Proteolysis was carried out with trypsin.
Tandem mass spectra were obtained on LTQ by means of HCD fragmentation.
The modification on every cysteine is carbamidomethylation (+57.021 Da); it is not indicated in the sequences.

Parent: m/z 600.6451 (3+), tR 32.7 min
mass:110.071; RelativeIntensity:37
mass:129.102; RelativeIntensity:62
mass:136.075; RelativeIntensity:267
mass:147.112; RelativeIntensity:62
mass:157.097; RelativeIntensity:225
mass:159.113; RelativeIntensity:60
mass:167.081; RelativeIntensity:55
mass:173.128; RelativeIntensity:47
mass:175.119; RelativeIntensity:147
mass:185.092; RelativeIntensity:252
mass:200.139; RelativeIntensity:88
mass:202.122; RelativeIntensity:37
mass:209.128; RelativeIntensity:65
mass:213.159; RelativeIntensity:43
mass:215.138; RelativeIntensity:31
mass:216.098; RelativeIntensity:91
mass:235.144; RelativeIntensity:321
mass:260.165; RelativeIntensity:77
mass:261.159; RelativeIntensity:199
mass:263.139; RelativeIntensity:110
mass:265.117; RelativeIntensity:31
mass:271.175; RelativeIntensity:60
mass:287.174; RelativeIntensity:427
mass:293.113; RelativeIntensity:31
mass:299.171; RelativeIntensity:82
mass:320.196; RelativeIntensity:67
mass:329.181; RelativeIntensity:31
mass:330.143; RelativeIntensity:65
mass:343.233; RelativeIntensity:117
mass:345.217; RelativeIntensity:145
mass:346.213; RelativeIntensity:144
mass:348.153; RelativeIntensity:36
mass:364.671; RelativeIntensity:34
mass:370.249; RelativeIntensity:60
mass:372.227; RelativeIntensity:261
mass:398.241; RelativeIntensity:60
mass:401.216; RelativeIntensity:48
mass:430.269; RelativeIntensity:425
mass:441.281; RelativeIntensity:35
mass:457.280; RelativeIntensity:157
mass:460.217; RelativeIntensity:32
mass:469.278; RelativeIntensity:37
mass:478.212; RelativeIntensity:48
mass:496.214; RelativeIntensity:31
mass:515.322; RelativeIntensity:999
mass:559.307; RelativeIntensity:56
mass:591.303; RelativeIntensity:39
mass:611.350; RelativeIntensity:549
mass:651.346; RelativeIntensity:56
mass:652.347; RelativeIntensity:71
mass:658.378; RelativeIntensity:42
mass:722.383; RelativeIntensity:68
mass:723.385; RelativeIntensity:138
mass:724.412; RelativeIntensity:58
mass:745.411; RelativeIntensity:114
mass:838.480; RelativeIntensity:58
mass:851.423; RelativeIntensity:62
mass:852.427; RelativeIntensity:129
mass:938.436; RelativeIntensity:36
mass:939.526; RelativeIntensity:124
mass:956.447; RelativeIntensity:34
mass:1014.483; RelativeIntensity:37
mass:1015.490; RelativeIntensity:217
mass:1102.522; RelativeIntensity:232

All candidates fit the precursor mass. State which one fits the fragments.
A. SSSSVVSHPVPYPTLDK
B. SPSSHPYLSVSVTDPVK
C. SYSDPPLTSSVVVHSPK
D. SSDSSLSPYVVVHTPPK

B: SPSSHPYLSVSVTDPVK. Count of matched b and y ions: 1 for A, 8 for B, 2 for C and 1 for D.

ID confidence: secure
Labelled peaks: 136.075 is imm(Y) | 185.092 is b2 | 157.097 is a2 | 343.233 is y3 | 745.411 is y7 | 129.102 is y1-H2O | 147.112 is y1 | 559.307 is y5 | 167.081 is b2-H2O | 658.378 is y6 | 110.071 is imm(H) | 938.436 is b9-H2O | 956.447 is b9 | 496.214 is b5